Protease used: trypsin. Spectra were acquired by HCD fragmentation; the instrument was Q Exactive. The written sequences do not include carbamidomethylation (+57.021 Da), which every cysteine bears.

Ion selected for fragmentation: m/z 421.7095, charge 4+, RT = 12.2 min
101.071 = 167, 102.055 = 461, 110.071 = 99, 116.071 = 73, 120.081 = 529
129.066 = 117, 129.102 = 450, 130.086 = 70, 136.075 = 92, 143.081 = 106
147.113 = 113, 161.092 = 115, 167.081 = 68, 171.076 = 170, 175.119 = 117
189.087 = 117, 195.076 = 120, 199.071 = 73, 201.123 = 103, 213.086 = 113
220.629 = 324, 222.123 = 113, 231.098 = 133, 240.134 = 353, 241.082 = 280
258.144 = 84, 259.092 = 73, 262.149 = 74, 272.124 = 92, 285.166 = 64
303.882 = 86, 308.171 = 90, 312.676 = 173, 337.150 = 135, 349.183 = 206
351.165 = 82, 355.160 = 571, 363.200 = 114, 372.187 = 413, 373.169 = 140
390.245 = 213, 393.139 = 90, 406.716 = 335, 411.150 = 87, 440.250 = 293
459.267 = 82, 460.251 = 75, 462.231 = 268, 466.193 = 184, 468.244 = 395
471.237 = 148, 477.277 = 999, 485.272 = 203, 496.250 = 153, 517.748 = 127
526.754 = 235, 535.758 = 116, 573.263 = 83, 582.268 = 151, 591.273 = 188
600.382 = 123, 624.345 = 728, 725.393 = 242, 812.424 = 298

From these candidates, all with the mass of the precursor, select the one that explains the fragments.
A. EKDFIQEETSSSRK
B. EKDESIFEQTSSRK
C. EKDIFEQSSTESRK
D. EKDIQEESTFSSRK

Option D.

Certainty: 99%
Fragment annotation:
y1	147.113
y3	390.245
y4	477.277
y5	624.345
y5 2+	312.676
y6	725.393
y6 2+	363.200
y7	812.424
y7 2+	406.716
y8 2+	471.237
y9 2+	535.758
b2	258.144
b3	373.169
y1-H2O	129.102
y1-NH3	130.086
y4-H2O	459.267
y4-NH3	460.251
y8-H2O 2+	462.231
y9-H2O 2+	526.754
y10-NH3 2+	591.273
b2-H2O	240.134
b3-H2O	355.160
b4-H2O	468.244
a1	102.055
internal-ST-CO	161.092
internal-ST-H2O	171.076
internal-ST	189.087
internal-EE-CO	231.098
internal-EE-H2O	241.082
internal-EE	259.092
internal-KDIQ	485.272
Q immonium	101.071
F immonium	120.081